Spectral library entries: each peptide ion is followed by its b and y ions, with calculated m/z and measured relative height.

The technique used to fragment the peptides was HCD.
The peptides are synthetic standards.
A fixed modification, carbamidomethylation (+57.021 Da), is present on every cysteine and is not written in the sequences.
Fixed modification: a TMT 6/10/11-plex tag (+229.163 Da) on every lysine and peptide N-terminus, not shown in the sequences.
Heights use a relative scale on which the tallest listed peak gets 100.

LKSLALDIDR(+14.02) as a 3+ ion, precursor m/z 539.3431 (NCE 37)
189.135|77% [y1] 304.162|2% [y2]
343.254|7% [b1] 350.760|9% [b2 2+]
394.276|15% [b3 2+] 417.246|49% [y3]
450.818|22% [b4 2+] 486.336|28% [b5 2+]
532.273|7% [y4] 542.878|14% [b6 2+]
600.392|100% [b7 2+] 637.388|14% [y9 2+]
645.357|7% [y5] 656.934|7% [b8 2+]
714.447|42% [b9 2+] 716.394|11% [y6]
829.478|4% [y7] 916.510|6% [y8]
971.665|2% [b5] 1199.776|1% [b7]
1273.768|2% [y9]

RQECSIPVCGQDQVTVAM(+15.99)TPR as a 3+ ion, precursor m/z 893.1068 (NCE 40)
175.119|28% [y1] 193.639|3% [b1 2+]
257.669|5% [b2 2+] 272.172|91% [y2]
322.190|35% [b3 2+] 373.219|24% [y3]
386.271|25% [b1] 402.205|29% [b4 2+]
445.721|100% [b5 2+] 502.263|60% [b6 2+]
514.330|8% [b2] 520.255|5% [y4]
550.790|47% [b7 2+] 591.292|19% [y5]
600.324|27% [b8 2+] 643.372|29% [b3]
680.339|10% [b9 2+] 690.360|13% [y6]
708.850|6% [b10 2+] 772.879|5% [b11 2+]
791.408|28% [y7] 803.403|12% [b4]
830.393|37% [b12 2+] 890.435|98% [b5]
894.422|12% [b13 2+] 1003.519|83% [b6]
1018.535|9% [y9] 1079.533|4% [b17 2+]
1100.572|9% [b7] 1133.562|6% [y10]
1199.640|20% [b8] 1359.671|3% [b9]
1416.693|9% [b10] 1478.673|4% [y13]
1544.751|3% [b11] 1659.778|11% [b12]

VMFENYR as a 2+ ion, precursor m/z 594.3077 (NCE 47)
175.119|98% [y1] 329.239|97% [b1]
338.182|22% [y2] 452.225|29% [y3]
460.279|100% [b2] 581.268|6% [y4]
607.348|38% [b3] 728.336|6% [y5]
736.390|21% [b4] 850.433|7% [b5]
859.377|11% [y6]

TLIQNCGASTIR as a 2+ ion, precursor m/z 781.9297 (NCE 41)
175.119|81% [y1] 288.203|16% [y2]
331.218|100% [b1] 389.251|7% [y3]
444.302|100% [b2] 476.283|10% [y4]
547.320|5% [y5] 557.386|70% [b3]
604.341|18% [y6] 685.445|46% [b4]
764.372|14% [y7] 799.488|20% [b5]
878.415|19% [y8] 959.518|7% [b6]
1006.473|29% [y9] 1016.540|13% [b7]
1087.577|6% [b8] 1119.557|23% [y10]
1174.609|4% [b9] 1232.642|20% [y11]

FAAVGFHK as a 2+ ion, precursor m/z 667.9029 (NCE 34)
359.216|7% [y4 2+] 376.276|81% [y1]
377.239|57% [b1] 408.750|3% [y5 2+]
444.269|2% [y6 2+] 448.276|60% [b2]
479.787|5% [y7 2+] 480.269|2% [b7 2+]
513.335|71% [y2] 519.313|88% [b3]
618.381|68% [b4] 660.403|24% [y3]
675.403|44% [b5] 717.424|100% [y4]
816.493|42% [y5] 822.471|51% [b6]
887.530|42% [y6] 958.567|57% [y7]
959.530|36% [b7]

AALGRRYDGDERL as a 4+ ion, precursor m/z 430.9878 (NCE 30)
132.102|1% [y1] 285.522|6% [b6 3+]
288.203|6% [y2] 301.207|5% [b1]
339.877|1% [b7 3+] 372.244|32% [b2]
378.219|100% [b8 3+] 397.226|2% [b9 3+]
417.246|40% [y3] 427.780|3% [b6 2+]
435.568|60% [b10 3+] 478.583|8% [b11 3+]
485.328|2% [b3] 532.273|5% [y4]
589.294|27% [y5] 590.297|9% [y9 2+]
704.321|2% [y6]

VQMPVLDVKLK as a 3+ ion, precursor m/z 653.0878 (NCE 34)
329.239|20% [b1] 457.297|10% [b2]
473.347|100% [y4 2+] 588.338|20% [b3]
685.463|30% [y8 2+] 815.012|10% [y10 2+]
1012.570|10% [b7]